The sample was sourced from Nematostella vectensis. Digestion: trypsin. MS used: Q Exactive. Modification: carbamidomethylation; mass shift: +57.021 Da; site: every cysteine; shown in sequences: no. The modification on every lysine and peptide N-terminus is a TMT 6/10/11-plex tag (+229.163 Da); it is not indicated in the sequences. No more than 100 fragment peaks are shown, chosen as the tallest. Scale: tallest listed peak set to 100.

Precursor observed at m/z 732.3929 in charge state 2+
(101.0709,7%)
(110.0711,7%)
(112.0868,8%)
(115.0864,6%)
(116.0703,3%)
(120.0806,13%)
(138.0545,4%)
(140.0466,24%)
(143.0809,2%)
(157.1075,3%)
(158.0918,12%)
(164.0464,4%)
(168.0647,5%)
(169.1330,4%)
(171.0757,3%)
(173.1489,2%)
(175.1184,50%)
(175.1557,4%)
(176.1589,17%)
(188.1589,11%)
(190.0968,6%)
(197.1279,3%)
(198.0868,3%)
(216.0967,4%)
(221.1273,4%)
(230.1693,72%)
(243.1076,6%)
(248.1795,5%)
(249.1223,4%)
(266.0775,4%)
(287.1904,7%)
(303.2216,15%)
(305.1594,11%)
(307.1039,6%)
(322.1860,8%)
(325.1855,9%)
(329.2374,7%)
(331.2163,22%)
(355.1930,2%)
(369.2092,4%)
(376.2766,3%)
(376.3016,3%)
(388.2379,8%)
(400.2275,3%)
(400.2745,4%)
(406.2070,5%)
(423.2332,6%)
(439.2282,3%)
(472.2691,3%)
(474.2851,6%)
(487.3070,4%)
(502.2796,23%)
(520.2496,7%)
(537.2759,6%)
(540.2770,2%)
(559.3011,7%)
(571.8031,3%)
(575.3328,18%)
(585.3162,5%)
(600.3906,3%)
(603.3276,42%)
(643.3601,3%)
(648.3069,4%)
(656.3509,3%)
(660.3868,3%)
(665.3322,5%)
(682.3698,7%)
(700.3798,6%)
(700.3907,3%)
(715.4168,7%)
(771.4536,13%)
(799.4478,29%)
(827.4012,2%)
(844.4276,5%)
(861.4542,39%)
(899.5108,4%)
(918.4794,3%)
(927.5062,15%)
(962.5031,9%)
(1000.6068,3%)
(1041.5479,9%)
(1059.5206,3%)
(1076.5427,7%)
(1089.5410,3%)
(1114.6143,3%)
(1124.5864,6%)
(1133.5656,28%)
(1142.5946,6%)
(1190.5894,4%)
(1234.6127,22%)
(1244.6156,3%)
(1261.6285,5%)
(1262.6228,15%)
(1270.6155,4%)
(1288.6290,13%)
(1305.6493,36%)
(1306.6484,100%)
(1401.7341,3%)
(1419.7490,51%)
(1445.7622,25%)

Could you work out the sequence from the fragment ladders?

Charge 2+ and m/z 732.3929 put the neutral mass of the precursor at 1462.771 Da.

y series, C-terminal end first, starting from the mass of water plus a proton (19.018):
y1 175.1184: +156.1006 = R
y2 322.1860: +147.0676 = F
y3 423.2332: +101.0472 = T
y4 537.2759: +114.0427 = N
y5 665.3322: +128.0563 = Q
y7 861.4542: +196.1220 = a gap, perhaps P + V
y8 962.5031: +101.0489 = T
y9 1076.5427: +114.0396 = N
y10 1133.5656: +57.0229 = G
From the last y ion to the intact peptide (MH+): 330.21 = T with the terminal +229.16

b series read N-terminus first; origin at a proton (1.007):
b1 331.2163: +330.2090 = T with the terminal +229.16
b2 388.2379: +57.0216 = G
b3 502.2796: +114.0417 = N
b4 603.3276: +101.0480 = T
b5 700.3798: +97.0522 = P
b6 799.4478: +99.0680 = V
b7 927.5062: +128.0584 = Q
b8 1041.5479: +114.0417 = N
b9 1142.5946: +101.0467 = T
Delta mass, final b ion to full peptide (MH+ minus water): 303.17 = a gap, perhaps F + R

Spectrum assigned to TGNTPVQNTFR (calc. 1462.773 Da).

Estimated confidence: secure, 99%
What each peak is: 101.0709: imm. Q | 112.0868: imm. R-17 | 120.0806: imm. F | 157.1075: y1-18 | 158.0918: y1-17 | 175.1184: y1 | 230.1693: cleaved tag | 303.2216: a1 | 305.1594: y2-17 | 322.1860: y2 | 325.1855: int. PVQ | 331.2163: b1 | 388.2379: b2 | 406.2070: y3-17 | 423.2332: y3 | 439.2282: int. PVQN | 474.2851: a3 | 502.2796: b3 | 520.2496: y4-17 | 537.2759: y4 | 540.2770: int. PVQNT | 575.3328: a4 | 585.3162: b4-18 | 603.3276: b4 | 648.3069: y5-17 | 665.3322: y5 | 682.3698: b5-18 | 700.3798: b5 | 771.4536: a6 | 799.4478: b6 | 844.4276: y7-17 | 861.4542: y7 | 899.5108: a7 | 927.5062: b7 | 962.5031: y8 | 1041.5479: b8 | 1059.5206: y9-17 | 1076.5427: y9 | 1124.5864: b9-18 | 1133.5656: y10 | 1142.5946: b9